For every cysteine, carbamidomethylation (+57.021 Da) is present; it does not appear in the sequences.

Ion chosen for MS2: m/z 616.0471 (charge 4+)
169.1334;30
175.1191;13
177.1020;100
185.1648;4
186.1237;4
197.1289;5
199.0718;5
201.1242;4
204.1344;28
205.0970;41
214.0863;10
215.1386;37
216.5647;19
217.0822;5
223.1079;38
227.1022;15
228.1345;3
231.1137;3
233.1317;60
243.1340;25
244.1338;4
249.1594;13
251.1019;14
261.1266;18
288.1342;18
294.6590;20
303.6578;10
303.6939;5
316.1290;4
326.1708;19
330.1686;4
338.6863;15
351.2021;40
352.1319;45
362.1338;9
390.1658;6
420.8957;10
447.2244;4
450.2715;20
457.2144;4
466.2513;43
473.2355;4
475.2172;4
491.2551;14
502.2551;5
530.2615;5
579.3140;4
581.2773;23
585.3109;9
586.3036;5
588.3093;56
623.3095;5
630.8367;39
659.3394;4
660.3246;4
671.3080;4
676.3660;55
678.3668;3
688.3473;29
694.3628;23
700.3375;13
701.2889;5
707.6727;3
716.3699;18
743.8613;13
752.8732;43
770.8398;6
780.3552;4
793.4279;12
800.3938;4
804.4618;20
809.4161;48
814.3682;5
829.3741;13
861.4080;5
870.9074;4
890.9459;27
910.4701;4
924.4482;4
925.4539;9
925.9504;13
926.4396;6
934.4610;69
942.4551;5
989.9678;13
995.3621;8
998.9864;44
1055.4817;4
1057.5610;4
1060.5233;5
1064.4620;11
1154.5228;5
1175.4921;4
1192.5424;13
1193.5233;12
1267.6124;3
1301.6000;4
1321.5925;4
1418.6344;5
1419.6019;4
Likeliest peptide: GFM[Oxidation]IESYLEDGRQDKPEVFGK 0.99
Modifications: oxidation on M3
Theoretical neutral mass: 2460.1631 Da
Mass error: -1.6 ppm
Share of listed intensity explained: 65%
Backbone bonds with an ion: 15 of 20
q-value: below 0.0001
Protein's organism: Streptococcus mutans
Precursor neutral mass: 2460.159 Da
Assigned peaks: 177.1020 = a(2), 186.1237 = y(2)-H2O, 199.0718 = ES-H2O internal, 204.1344 = y(2), 205.0970 = b(2), 215.1386 = IE-CO internal, 217.0822 = ES internal, 223.1079 = SY-CO internal, 227.1022 = PE internal, 233.1317 = M[Oxidation]I-CO internal, 243.1340 = IE internal, 251.1019 = SY internal, 261.1266 = M[Oxidation]I internal, 288.1342 = b(3)-CH4SO, 326.1708 = PEV internal, 330.1686 = IES internal, 338.6863 = y(6)^2+, 351.2021 = y(3), 352.1319 = b(3), 420.8957 = y(11)^3+, 450.2715 = y(4), 457.2144 = DGRQ internal, 502.2551 = y(13)^3+, 530.2615 = b(5)-CH4SO, 579.3140 = y(5), 623.3095 = y(16)^3+, 630.8367 = y(11)^2+, 659.3394 = y(6)-NH3, 671.3080 = b(17)^3+, 676.3660 = y(6), 688.3473 = y(12)^2+, 743.8613 = y(13)-H2O^2+, 752.8732 = y(13)^2+, 780.3552 = b(7)-CH4SO, 804.4618 = y(7), 809.4161 = y(14)^2+, 890.9459 = y(15)^2+, 925.4539 = y(16)-H2O^2+, 925.9504 = y(16)-NH3^2+, 934.4610 = y(16)^2+, 989.9678 = y(17)-H2O^2+, 998.9864 = y(17)^2+
Probable co-eluting peptide: EGLM[Oxidation]TTIHAYTGDQMVLDGPHR, charge 4, m/z 615.29; its peaks: 175.1191 = y(1), 466.2513 = y(4), 581.2773 = y(5), 694.3628 = y(6), 793.4279 = y(7)

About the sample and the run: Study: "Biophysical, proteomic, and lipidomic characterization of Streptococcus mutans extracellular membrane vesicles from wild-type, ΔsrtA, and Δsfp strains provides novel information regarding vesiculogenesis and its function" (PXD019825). Source species: Streptococcus mutans serotype C. Recorded for this sample: material: cytoplasmic membrane; medium: Terleckyj defined medium; genotype: wild type. The protease used was trypsin. Spectrometer: Q Exactive HF.